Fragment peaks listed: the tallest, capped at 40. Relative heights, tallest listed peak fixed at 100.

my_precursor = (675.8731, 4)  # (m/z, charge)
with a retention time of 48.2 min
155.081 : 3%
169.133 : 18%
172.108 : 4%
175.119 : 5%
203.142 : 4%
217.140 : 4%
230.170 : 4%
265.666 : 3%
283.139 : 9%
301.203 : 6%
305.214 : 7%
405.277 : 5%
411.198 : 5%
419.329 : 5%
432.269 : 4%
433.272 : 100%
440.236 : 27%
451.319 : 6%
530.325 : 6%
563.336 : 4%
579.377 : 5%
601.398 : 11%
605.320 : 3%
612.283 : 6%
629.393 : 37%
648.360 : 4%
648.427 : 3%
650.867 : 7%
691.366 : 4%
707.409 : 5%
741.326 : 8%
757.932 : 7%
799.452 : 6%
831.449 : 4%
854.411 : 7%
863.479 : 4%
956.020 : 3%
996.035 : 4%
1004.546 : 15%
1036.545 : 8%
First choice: [TMTpro]-QPVP[Oxidation]GQQMTLK[TMTpro]IE[Methyl]GDHGAR (0.50); [TMTpro]-QPVPGQQM[Oxidation]TLK[TMTpro]IE[Methyl]GDHGAR (0.15); another sequence or form (0.35)
The site of the modification is ambiguous.
Labelled peaks for the first candidate:
| m/z | ion |
|---|---|
| 175.12 | y(1) |
| 440.24 | y(4) |
| 612.28 | y(6) |
| 650.87 | y(9)^2+ |
| 707.41 | y(10)^2+ |
| 757.93 | y(11)^2+ |
| 1036.55 | y(16)^2+ |
| 691.37 | y(16)^3+ |
| 433.27 | b(1) |
| 530.33 | b(2) |
| 629.39 | b(3) |
| 405.28 | a(1) |
| 601.40 | a(3) |
| 305.21 | cleaved tag |

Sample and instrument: The sample analysed here came from Homo sapiens. The digestion used trypsin. Fragment spectra were generated by HCD and measured on Orbitrap Exploris 480.